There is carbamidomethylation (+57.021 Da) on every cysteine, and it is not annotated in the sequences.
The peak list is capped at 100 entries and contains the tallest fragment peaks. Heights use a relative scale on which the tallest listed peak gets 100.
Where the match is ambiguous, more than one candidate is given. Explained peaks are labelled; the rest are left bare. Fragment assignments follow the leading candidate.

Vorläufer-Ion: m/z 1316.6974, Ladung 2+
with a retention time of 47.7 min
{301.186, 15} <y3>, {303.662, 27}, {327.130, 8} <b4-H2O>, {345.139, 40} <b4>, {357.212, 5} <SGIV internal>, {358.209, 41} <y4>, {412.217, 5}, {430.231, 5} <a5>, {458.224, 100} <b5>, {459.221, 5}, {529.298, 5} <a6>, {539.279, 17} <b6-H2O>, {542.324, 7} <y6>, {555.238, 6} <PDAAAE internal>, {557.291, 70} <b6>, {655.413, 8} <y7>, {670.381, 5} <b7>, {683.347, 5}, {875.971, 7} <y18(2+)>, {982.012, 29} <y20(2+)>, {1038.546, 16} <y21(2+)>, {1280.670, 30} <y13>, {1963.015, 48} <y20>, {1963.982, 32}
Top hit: (fo)-TASGIVIPDAAAEKPDQGEVLAIGPGK
Confidence: long shot
Observed mass: 2631.380 Da

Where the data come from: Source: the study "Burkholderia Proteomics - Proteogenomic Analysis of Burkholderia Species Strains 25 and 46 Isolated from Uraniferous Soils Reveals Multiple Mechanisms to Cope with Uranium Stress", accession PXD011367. The sample was obtained from Burkholderia sp. H5.7(2011). Sample details: strain: SRS-46; genome: SAMN08567954; material: cells; treatment: untreated (no uranium); dose: 0 µM uranium; time: 1 day; medium: 4 M medium with 0.04% yeast extract. The sample was digested using trypsin. Spectra were acquired on Q Exactive.